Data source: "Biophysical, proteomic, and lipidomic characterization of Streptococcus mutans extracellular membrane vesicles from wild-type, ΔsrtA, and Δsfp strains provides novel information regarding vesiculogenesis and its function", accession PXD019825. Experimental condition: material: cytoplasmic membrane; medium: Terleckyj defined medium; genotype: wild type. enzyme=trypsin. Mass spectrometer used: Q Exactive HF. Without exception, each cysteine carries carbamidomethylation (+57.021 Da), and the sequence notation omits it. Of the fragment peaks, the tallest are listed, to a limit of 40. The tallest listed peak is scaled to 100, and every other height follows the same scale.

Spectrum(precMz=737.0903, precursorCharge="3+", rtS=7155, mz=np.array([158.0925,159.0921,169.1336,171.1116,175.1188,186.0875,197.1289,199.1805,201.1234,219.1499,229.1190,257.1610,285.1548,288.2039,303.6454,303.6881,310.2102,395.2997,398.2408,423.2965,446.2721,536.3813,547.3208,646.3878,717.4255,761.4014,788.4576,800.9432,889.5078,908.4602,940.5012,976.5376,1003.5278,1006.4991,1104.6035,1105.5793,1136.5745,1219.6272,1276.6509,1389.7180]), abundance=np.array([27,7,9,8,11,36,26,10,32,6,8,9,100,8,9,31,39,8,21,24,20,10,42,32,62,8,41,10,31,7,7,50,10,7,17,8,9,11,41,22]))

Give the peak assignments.
175.1188 y1, 288.2039 y2, 446.2721 y4, 547.3208 y5, 646.3878 y6, 717.4255 y7, 788.4576 y8, 889.5078 y9, 976.5376 y10, 1104.6035 y12, 1219.6272 y13, 1276.6509 y14, 1389.7180 y15, 186.0875 b2, 285.1548 b3, 398.2408 b4, 158.0925 a2, 257.1610 a3, 169.1336 int PV-CO, 171.1116 int AV, 197.1289 int PV, 201.1234 int VT, 310.2102 int VLP, 423.2965 int LPVL, 536.3813 int PVLLL

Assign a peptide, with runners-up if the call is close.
{"NAVLPVLLLGN[Deamidated]GASTAAVTASIR": "confident, 98%"}

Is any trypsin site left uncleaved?
Missed sites: 0.

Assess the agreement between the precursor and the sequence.
Against the calculated m/z of 737.0899, the error is +0.6 ppm.

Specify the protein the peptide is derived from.
Acetolactate synthase AlsS (alsS, A0AAX1K318), residues 203 to 225.